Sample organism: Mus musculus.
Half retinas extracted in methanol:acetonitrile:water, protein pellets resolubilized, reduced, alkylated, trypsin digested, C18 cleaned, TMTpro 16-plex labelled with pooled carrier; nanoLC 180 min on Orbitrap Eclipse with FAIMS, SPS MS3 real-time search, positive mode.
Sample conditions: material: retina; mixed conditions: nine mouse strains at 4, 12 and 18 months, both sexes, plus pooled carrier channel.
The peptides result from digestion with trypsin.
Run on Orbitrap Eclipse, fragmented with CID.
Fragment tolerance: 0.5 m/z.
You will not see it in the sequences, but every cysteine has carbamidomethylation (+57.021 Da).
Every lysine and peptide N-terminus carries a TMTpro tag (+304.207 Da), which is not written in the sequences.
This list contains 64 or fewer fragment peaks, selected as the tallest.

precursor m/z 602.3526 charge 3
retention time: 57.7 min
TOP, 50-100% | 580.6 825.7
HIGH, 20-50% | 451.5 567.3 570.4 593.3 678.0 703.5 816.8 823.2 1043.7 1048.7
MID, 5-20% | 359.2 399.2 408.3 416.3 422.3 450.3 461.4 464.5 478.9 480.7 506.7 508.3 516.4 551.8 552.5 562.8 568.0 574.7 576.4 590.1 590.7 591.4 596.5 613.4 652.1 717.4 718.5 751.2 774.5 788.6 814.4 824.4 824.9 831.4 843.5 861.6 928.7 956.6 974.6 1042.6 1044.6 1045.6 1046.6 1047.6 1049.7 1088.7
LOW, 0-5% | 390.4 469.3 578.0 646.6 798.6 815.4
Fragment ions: y2 (580.6) | y1 (451.5) | b4 (703.5) | b10^2 (678.0) | p-H2O^3 (596.5) | y4^2 (416.3) | y4 (831.4) | b6 (861.6) | b8 (1088.7) | y7^2 (551.8) | y3 (717.4) | b6-H2O (843.5) | b7-H2O (956.6) | b7 (974.6) | b5 (774.5) | b2 (461.4) | y6^2 (516.4) | b7-H2O^2 (478.9) | b9^2 (613.4)
What it could be:
* GVIEASINHEK - 99%
Molecular formula: C67[13C]14H135N17[15N]4O24
Calculated mass: 1804.0340 Da
Precursor error: +1.1 ppm
Bonds covered: 8 of 10
Protein's organism: Mus musculus
Neutral mass: 1804.036 Da